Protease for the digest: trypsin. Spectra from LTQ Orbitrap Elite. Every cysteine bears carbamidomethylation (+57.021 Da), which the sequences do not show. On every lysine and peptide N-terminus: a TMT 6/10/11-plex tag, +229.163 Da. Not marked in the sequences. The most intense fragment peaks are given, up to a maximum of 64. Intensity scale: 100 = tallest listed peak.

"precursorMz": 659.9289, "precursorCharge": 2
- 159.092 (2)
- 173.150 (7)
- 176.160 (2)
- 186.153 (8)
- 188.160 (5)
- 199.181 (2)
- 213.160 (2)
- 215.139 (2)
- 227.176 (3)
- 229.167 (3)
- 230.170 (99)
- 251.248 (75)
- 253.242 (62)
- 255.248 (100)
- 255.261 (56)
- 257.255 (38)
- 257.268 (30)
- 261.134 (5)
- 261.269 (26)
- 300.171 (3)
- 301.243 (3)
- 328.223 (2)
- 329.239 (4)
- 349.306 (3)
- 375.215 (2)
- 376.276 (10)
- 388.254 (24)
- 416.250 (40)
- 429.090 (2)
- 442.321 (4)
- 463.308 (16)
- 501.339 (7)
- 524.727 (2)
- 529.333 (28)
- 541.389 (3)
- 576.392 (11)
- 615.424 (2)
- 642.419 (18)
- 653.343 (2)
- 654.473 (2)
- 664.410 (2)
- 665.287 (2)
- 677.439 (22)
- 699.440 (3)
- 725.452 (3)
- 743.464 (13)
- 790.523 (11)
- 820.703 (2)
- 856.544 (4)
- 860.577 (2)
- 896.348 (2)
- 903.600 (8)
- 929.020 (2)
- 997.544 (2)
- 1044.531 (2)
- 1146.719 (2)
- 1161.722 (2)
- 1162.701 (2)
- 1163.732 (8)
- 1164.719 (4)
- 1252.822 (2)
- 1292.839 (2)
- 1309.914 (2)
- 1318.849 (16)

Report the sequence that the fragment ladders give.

The precursor at m/z 659.9289, charge 2+, has a neutral mass of 1317.843 Da.

Reading from the C-terminal end, the y series starts at water plus a proton (19.018):
y1 376.276: +357.258 = K(+229.16)
y2 463.308: +87.032 = S
y3 576.392: +113.084 = L/I
y4 677.439: +101.047 = T
y5 790.523: +113.084 = L/I
y6 903.600: +113.077 = L/I
The whole peptide (MH+) lies 415.25 above the last y ion, matching W with the terminal +229.16

Here is the b series, read from the N-terminus and starting from a proton (1.007):
b1 416.250: +415.243 = W with the terminal +229.16
b2 529.333: +113.083 = L/I
b3 642.419: +113.086 = L/I
b4 743.464: +101.045 = T
b5 856.544: +113.080 = L/I
Final b -> MH+ less water: 444.30 = tentatively K(+229.16) + S, order unknown

WLITLSK is the matched peptide, and its calculated mass is 1317.843 Da. The ladders do not distinguish L from I.

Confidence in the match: 0.99
Marked peaks: 230.170 is whole tag, 416.250 is b1, 529.333 is b2, 388.254 is a1, 677.439 is y4, 642.419 is b3, 1318.849 is prec, 463.308 is y2, 743.464 is b4, 576.392 is y3, 790.523 is y5, 376.276 is y1, 903.600 is y6, 501.339 is a2, 856.544 is b5, 725.452 is b4-H2O, 159.092 is immonium W, 328.223 is internal-LIT